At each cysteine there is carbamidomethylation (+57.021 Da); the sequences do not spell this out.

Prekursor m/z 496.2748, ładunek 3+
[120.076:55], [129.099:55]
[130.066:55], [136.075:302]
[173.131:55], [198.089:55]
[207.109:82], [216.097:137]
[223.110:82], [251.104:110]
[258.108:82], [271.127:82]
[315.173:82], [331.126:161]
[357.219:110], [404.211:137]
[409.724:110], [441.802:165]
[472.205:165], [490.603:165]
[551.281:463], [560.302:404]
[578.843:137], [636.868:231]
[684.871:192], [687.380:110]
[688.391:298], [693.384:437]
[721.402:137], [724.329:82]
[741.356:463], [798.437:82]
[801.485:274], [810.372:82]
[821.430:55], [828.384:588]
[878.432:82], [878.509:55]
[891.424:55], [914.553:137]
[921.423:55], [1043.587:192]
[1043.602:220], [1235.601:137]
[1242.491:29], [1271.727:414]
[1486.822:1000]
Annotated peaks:
  560.302 y_5
  688.391 y_6 +K
  801.485 y_7 +L
  914.553 y_8 +L
  1043.602 y_9 +E
  578.843 y_10++ +I
  1271.727 y_11 +D
  693.384 y_12++ +N
  216.097 b_2 +TN
  331.126 b_3 +D
  357.219 y_3-NH3
  684.871 y_12-NH3++
  198.089 b_2-H2O
  490.603 parent-NH3+++
  472.205 int NDIE
Best match: TNDIELLKGEQVK (confident, 99%)
Mass error: -0.9 ppm
Matched intensity: 38%
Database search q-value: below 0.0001
Observed mass: 1485.803 Da

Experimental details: The specimen is from Sus scrofa domesticus. Sample conditions: material: spermatozoa. Digest: trypsin. Run on TripleTOF 5600.